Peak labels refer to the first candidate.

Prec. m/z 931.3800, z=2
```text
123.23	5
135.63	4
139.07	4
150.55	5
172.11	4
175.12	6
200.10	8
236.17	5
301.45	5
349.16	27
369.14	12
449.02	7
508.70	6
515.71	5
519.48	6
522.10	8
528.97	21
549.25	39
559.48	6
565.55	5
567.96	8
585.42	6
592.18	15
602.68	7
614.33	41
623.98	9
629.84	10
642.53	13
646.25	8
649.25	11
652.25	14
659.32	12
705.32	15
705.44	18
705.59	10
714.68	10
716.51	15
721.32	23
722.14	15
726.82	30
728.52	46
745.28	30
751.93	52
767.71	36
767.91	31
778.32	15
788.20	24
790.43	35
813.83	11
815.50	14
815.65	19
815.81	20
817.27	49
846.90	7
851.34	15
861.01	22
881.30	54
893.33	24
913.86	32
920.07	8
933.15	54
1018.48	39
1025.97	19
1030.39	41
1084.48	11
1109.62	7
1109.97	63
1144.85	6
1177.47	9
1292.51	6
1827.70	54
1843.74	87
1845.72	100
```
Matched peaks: y1 +R = 175.12, y2 +C(pam) = 349.16, y4 +AE = 549.25, y6 +ND = 778.32, y7 +D = 893.33, y8 +H = 1030.39, y8^2 = 515.71, y9 +F = 1177.47, y10^2 +N = 646.25, b2 +QA = 200.10, b4-NH3 = 369.14, a2 = 172.11
Candidates:
1. QADAANNFHDNDAEC(pam)R: 40%
2. something unlisted: 60%
Observed mass: 1860.745 Da

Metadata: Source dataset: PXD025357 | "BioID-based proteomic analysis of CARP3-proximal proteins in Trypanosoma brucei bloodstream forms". The sample under study is from Trypanosoma brucei. The peptides result from digestion with trypsin. What were the spectra measured on? Q Exactive. Where isotope peaks gave a fragment's charge, it was converted to its singly charged m/z.